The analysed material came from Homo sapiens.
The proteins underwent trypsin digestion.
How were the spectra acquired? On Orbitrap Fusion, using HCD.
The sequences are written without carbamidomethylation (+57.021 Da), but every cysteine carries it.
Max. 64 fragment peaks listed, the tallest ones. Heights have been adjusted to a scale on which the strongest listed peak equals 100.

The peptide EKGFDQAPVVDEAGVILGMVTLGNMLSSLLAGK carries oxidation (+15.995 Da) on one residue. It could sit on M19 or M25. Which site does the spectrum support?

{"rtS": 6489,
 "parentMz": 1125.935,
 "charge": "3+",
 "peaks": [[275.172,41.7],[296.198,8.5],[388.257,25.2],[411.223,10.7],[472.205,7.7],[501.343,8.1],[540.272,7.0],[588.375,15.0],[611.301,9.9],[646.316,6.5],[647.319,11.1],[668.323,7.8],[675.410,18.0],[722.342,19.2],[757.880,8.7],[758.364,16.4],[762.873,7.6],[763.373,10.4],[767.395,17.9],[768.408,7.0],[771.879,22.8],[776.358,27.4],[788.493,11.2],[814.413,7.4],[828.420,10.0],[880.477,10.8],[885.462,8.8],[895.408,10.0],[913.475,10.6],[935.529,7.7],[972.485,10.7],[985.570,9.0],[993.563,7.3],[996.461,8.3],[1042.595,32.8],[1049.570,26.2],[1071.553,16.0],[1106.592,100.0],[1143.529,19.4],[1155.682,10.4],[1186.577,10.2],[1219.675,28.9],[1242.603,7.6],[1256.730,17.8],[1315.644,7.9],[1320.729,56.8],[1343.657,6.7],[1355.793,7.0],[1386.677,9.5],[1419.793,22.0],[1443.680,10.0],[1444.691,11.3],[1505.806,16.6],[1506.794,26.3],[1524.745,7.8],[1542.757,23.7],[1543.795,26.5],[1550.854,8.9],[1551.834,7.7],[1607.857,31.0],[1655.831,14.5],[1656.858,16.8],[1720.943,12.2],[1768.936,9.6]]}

The evidence from y11+ at 1106.592, y12+ at 1219.675 and y13+ at 1320.729 fits M25 and not M19. It sits on M25: EKGFDQAPVVDEAGVILGMVTLGNM(+15.99)LSSLLAGK.

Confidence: confident, 99%
Fragment annotation: y3+ 275.172; int(PVV) 296.198; y4+ 388.257; int(PVVD) 411.223; y5+ 501.343; int(PVVDE) 540.272; y6+ 588.375; y7+ 675.410; b14++ 722.342; b15-H2O++ 762.873; b15-NH3++ 763.373; b15++ 771.879; b7+ 776.358; y8+ 788.493; b16++ 828.420; b18++ 913.475; y9+ 935.529; b9+ 972.485; y10-CH4SO+ 985.570; y11-CH4SO+ 1042.595; y10+ 1049.570; b10+ 1071.553; y11+ 1106.592; y12-CH4SO+ 1155.682; b11+ 1186.577; y12+ 1219.675; y13-CH4SO+ 1256.730; y13+ 1320.729; y14-CH4SO+ 1355.793; y14+ 1419.793; b14+ 1443.680; b14+ 13C 1444.691; b15-H2O+ 1524.745; b15+ 1542.757; y15+ 1550.854; y16+ 1607.857; b16+ 1655.831; y17+ 1720.943; b17+ 1768.936